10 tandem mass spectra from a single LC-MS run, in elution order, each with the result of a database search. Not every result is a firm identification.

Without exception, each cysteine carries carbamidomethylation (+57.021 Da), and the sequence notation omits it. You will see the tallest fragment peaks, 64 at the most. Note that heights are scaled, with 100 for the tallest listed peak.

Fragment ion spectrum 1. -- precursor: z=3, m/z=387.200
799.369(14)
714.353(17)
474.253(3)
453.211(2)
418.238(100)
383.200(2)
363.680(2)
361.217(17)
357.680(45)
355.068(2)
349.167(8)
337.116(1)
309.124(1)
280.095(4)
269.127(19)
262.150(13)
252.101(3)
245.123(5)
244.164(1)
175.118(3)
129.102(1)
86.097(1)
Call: unidentified

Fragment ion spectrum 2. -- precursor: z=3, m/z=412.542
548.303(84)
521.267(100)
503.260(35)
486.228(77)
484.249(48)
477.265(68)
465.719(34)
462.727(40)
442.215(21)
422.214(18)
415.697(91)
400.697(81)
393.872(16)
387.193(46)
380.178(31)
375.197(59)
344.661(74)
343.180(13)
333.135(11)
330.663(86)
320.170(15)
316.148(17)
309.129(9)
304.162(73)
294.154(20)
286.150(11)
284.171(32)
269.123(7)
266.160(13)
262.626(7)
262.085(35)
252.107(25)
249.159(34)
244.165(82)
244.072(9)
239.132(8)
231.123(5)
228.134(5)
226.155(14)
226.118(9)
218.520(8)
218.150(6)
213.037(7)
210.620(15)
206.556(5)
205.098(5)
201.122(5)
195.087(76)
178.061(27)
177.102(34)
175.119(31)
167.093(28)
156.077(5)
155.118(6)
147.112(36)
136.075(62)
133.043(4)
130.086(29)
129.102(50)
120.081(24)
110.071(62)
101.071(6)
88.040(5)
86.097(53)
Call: GHVQEHAATSAK
Probability correct: 0.99
Runners-up: none
Modifications: none
Bond coverage: 9 of 11
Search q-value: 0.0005
Source protein: Nucleic acid binding protein (LOC102601596, M1CKN2)
Species: Solanum tuberosum
Peak assignments: 521.267 y(10)²⁺, 415.697 b(8)²⁺, 548.303 y(6), 195.087 b(2), 344.661 b(6)²⁺, 477.265 y(5), 110.071 imm. H, 129.102 y(1)-H2O, 462.727 y(9)-H2O²⁺, 147.112 y(1), 380.178 b(7)²⁺, 130.086 y(1)-NH3, 167.093 a(2), 294.154 b(3), 422.214 b(4), 266.160 a(3), 343.180 y(7)²⁺, 239.132 y(5)²⁺, 218.150 y(2), 101.071 imm. Q, 201.122 y(2)-NH3

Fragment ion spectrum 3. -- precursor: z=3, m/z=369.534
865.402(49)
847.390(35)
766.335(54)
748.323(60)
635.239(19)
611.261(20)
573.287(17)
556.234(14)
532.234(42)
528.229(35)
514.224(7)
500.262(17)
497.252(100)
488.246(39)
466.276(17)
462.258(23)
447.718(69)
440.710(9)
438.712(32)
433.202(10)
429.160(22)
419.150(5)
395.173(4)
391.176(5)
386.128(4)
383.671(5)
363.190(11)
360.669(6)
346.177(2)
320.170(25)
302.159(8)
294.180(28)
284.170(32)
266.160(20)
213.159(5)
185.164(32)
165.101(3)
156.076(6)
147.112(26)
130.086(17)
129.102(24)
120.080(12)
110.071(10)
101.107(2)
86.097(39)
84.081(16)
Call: unknown

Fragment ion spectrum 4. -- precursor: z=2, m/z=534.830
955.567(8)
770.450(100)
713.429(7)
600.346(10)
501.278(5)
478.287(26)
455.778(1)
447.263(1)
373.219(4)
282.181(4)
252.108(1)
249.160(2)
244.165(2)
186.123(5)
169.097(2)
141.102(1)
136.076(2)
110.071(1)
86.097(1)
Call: GKLAVKEAPR
Probability correct: 0.55
Runners-up: none
Peak assignments: 770.450 y(7), 600.346 y(5), 186.123 b(2), 282.181 b(3)-NH3, 169.097 b(2)-NH3, 86.097 imm. L/I

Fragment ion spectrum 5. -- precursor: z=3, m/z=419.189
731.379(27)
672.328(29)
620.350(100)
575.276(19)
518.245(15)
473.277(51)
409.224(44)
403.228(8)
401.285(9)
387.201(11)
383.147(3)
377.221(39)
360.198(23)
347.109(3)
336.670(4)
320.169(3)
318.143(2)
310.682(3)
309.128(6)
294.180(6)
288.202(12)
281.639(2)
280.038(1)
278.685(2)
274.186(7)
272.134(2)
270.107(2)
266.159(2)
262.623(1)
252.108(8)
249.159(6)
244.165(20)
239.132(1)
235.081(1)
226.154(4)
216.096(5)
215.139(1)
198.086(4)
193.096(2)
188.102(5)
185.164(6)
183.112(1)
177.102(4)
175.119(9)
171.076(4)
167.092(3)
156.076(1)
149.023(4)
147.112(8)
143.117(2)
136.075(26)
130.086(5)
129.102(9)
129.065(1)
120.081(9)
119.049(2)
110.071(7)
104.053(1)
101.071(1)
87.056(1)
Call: no reliable match

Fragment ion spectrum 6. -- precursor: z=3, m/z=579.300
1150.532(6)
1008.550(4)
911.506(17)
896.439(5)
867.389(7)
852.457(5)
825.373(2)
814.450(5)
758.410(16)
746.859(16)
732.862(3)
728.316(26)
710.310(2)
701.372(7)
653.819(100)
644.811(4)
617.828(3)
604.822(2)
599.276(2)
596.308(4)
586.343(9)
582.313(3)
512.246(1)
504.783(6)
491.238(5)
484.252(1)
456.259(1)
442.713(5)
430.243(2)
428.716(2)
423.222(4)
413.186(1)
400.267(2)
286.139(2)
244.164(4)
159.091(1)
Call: ERPESEPPLDWPKR
Probability correct: 0.99
Runners-up: none
Modifications: none
Bond coverage: 8 of 13
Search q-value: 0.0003
Peak assignments: 728.316 b(6), 911.506 y(7), 586.343 y(4), 701.372 y(5), 1150.532 b(10), 504.783 y(8)²⁺, 814.450 y(6), 1008.550 y(8), 423.222 int PPLD, 825.373 b(7), 599.276 b(5), 400.267 y(3), 710.310 b(6)-H2O, 456.259 y(7)²⁺, 159.091 imm. W, 512.246 b(4), 484.252 a(4), 413.186 b(7)²⁺

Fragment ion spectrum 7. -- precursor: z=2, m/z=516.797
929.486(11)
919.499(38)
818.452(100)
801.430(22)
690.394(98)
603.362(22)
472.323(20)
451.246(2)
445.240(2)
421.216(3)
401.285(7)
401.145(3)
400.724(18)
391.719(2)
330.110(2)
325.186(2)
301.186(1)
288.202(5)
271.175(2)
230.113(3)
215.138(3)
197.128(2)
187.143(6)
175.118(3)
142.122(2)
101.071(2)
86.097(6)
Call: LTQSMAIIR
Probability correct: 0.99
Runners-up: none
Modifications: none
Bond coverage: 8 of 8
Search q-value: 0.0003
Source protein: Glutathione S-transferase class-mu 26 kDa isozyme (P08515)
Species: Schistosoma japonicum
Peak assignments: 818.452 y(7), 690.394 y(6), 919.499 y(8), 603.362 y(5), 801.430 y(7)-NH3, 472.323 y(4), 400.724 y(7)-H2O²⁺, 401.285 y(3), 187.143 a(2), 86.097 imm. L/I, 288.202 y(2), 215.138 b(2), 175.118 y(1), 230.113 int TQ, 451.246 y(8)-H2O²⁺, 197.128 b(2)-H2O, 325.186 b(3)-H2O, 101.071 imm. Q, 271.175 y(2)-NH3

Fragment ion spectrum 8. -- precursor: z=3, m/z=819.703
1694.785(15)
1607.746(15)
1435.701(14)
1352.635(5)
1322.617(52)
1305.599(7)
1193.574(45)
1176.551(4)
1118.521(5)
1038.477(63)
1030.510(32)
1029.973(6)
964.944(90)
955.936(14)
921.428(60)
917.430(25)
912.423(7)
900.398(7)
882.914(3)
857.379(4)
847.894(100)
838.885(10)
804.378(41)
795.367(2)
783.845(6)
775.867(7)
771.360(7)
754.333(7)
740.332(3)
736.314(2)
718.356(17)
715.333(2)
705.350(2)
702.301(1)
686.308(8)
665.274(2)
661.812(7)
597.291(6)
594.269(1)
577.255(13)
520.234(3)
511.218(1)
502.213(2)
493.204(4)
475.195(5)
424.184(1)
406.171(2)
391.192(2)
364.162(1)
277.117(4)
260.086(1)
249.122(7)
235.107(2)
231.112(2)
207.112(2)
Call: no peptide assigned

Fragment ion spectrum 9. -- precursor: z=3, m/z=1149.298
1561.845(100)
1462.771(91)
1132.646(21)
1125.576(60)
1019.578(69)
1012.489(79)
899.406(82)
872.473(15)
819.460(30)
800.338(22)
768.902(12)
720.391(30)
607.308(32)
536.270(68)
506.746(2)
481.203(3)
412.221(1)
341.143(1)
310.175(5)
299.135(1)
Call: unknown

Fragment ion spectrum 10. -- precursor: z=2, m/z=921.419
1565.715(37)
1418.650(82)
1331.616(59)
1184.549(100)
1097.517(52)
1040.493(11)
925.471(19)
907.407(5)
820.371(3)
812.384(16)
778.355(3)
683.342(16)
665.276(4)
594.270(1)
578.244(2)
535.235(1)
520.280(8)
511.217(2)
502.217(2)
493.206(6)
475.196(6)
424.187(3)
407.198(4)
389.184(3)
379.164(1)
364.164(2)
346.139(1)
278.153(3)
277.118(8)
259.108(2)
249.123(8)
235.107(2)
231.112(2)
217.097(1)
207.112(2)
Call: EFFSFSGDIEYLEMK
Probability correct: 0.99
Runners-up: none
Modifications: none
Bond coverage: 12 of 14
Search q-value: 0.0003
Peak assignments: 1184.549 y(10), 1418.650 y(12), 1331.616 y(11), 1097.517 y(9), 1565.715 y(13), 925.471 y(7), 812.384 y(6), 683.342 y(5), 1040.493 y(8), 249.123 a(2), 520.280 y(4), 277.118 b(2), 493.206 b(4)-H2O, 407.198 y(3), 389.184 y(3)-H2O, 278.153 y(2), 424.187 b(3), 259.108 b(2)-H2O, 511.217 b(4), 235.107 int FS, 207.112 int FS-CO, 217.097 int FS-H2O, 535.235 int EYLE

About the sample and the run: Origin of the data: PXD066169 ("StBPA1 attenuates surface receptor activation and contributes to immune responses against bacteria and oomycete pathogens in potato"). Taxon: Solanum tuberosum. Sample conditions: material: recombinant protein (GST-StBPA) in vitro kinase reaction; treatment: MBP-StBAK1 kinase domain. The digest was prepared with trypsin. The data come from Q Exactive.